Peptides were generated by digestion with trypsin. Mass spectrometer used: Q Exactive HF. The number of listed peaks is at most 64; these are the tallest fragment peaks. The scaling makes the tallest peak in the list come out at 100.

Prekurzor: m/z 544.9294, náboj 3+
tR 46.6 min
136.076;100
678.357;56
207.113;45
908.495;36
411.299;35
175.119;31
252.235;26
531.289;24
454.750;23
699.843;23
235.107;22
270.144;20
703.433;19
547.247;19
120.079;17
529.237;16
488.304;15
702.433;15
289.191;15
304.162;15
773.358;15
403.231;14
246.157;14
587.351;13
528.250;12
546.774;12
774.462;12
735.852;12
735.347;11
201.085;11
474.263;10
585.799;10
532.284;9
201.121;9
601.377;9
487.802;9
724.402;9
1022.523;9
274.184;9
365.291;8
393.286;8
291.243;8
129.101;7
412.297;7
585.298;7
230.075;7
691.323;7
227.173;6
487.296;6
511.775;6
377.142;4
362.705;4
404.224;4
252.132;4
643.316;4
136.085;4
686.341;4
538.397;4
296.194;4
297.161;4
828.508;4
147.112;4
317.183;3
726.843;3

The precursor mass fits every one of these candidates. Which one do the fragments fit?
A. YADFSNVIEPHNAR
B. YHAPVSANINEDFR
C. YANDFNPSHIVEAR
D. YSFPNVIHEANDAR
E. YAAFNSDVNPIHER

C

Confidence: 0.99
Fragment ions:
  120.079 immonium F
  136.076 immonium Y
  175.119 y1
  201.085 int. EA
  207.113 a2
  230.075 int. ND
  235.107 b2
  246.157 y2
  362.705 y6++
  377.142 int. NDF
  454.750 y8++
  474.263 y4
  511.775 y9++
  585.298 y10++
  585.799 y10++ isotope
  587.351 y5
  691.323 y12-NH3++
  699.843 y12++
  724.402 y6
  726.843 y13-NH3++
  735.347 y13++
  735.852 y13++ isotope
  908.495 y8
  1022.523 y9